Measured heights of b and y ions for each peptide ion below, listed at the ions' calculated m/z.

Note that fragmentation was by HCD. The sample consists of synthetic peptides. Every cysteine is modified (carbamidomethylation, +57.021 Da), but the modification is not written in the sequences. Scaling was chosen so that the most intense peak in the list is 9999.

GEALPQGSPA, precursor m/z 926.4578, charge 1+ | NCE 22
> mz = 556.273, I = 9999, assignment = y(6)
> mz = 740.357, I = 6752, assignment = b(8)
> mz = 653.325, I = 684, assignment = b(7)
> mz = 596.304, I = 604, assignment = b(6)
> mz = 669.357, I = 562, assignment = y(7)
> mz = 371.193, I = 241, assignment = b(4)
> mz = 258.108, I = 191, assignment = b(3)
> mz = 837.410, I = 132, assignment = b(9)
> mz = 468.245, I = 115, assignment = b(5)
> mz = 187.108, I = 26, assignment = y(2)

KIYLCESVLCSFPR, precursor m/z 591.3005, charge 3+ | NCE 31
> mz = 666.303, I = 9999, assignment = y(5)
> mz = 779.387, I = 8007, assignment = y(6)
> mz = 506.272, I = 5956, assignment = y(4)
> mz = 993.507, I = 3330, assignment = b(8)
> mz = 894.439, I = 2280, assignment = b(7)
> mz = 272.172, I = 1826, assignment = y(2)
> mz = 333.655, I = 1365, assignment = y(5)++
> mz = 175.119, I = 1357, assignment = y(1)
> mz = 807.407, I = 1260, assignment = b(6)
> mz = 419.240, I = 1244, assignment = y(3)
> mz = 878.455, I = 1203, assignment = y(7)
> mz = 678.364, I = 1089, assignment = b(5)
> mz = 965.487, I = 918, assignment = y(8)
> mz = 518.334, I = 886, assignment = b(4)
> mz = 390.197, I = 476, assignment = y(6)++
> mz = 1106.591, I = 388, assignment = b(9)

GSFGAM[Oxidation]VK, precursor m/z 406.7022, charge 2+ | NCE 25
> mz = 521.275, I = 9999, assignment = y(5)
> mz = 334.675, I = 5810, assignment = y(6)++
> mz = 668.344, I = 3650, assignment = y(6)
> mz = 464.254, I = 1792, assignment = y(4)
> mz = 145.061, I = 1181, assignment = b(2)
> mz = 393.217, I = 685, assignment = y(3)
> mz = 246.181, I = 641, assignment = y(2)
> mz = 147.113, I = 633, assignment = y(1)
> mz = 378.191, I = 246, assignment = y(7)++
> mz = 349.151, I = 166, assignment = b(4)
> mz = 292.129, I = 114, assignment = b(3)

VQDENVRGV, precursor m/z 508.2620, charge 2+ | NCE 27
> mz = 788.390, I = 9999, assignment = y(7)
> mz = 228.134, I = 3493, assignment = b(2)
> mz = 449.723, I = 1782, assignment = b(8)++
> mz = 458.728, I = 1780, assignment = y(8)++
> mz = 673.363, I = 1246, assignment = y(6)
> mz = 916.448, I = 906, assignment = y(8)
> mz = 544.320, I = 906, assignment = y(5)
> mz = 331.209, I = 847, assignment = y(3)
> mz = 343.161, I = 547, assignment = b(3)
> mz = 430.277, I = 409, assignment = y(4)
> mz = 421.212, I = 181, assignment = b(7)++
> mz = 175.108, I = 151, assignment = y(2)
> mz = 472.204, I = 127, assignment = b(4)
> mz = 685.315, I = 84, assignment = b(6)
> mz = 898.438, I = 84, assignment = b(8)
> mz = 586.247, I = 78, assignment = b(5)
> mz = 841.416, I = 63, assignment = b(7)
> mz = 118.086, I = 28, assignment = y(1)
> mz = 337.185, I = 23, assignment = y(6)++
> mz = 394.698, I = 12, assignment = y(7)++